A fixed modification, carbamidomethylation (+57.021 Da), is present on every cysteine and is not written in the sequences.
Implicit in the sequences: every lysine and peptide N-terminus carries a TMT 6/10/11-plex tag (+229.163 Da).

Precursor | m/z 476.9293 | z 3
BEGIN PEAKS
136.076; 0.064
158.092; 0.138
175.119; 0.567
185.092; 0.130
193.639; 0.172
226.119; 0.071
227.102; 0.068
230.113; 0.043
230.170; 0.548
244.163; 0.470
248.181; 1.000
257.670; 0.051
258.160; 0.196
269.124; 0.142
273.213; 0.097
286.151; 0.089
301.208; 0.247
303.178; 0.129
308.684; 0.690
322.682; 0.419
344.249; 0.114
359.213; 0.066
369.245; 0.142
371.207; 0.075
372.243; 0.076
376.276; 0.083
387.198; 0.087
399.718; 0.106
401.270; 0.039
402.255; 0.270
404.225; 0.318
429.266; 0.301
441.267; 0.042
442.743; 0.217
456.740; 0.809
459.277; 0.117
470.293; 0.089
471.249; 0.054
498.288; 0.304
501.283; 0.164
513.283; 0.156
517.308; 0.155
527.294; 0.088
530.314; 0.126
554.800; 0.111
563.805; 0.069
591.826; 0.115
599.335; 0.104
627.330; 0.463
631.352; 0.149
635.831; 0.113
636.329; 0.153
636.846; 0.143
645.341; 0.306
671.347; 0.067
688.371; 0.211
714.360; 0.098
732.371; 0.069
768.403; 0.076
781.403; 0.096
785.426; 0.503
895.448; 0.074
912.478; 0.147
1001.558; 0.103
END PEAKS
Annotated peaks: 158.092 = y1-NH3; 175.119 = y1; 193.639 = b1++; 227.102 = int EP; 230.113 = int TQ; 230.170 = tag ion; 258.160 = b2++; 269.124 = int PGN; 286.151 = y2-NH3; 303.178 = y2; 322.682 = b3++; 371.207 = b4++; 387.198 = y3-NH3; 399.718 = b5++; 404.225 = y3; 456.740 = b6++; 471.249 = parent-NH3+++; 498.288 = b2-NH3; 513.283 = b7++; 517.308 = y4; 554.800 = b8-H2O++; 563.805 = b8++; 627.330 = b3-NH3; 631.352 = y5; 671.347 = y6-NH3; 688.371 = y6; 768.403 = y7-NH3; 781.403 = b5-NH3; 785.426 = y7; 895.448 = b6-NH3; 912.478 = b6
Likeliest peptide: REEPGNITQR (99%)
Mods: only the fixed ones
Molecular formula: C56[13C]4H102N19[15N]O20
Backbone bonds with an ion: 9 of 9
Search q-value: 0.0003
Organism: Homo sapiens
Observed mass: 1427.766 Da
Stretches of unproven order: none

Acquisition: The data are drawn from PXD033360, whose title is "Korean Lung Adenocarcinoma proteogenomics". Species sampled: Homo sapiens. Recorded for this sample: material: lung tissue; clinical group: never-smoker lung adenocarcinoma without EGFR or ALK alteration; extract: tryptic peptides, high-pH reversed-phase fraction, global proteome; fraction: 8. The enzyme used for digestion was trypsin. Spectra were recorded on Q Exactive using HCD fragmentation.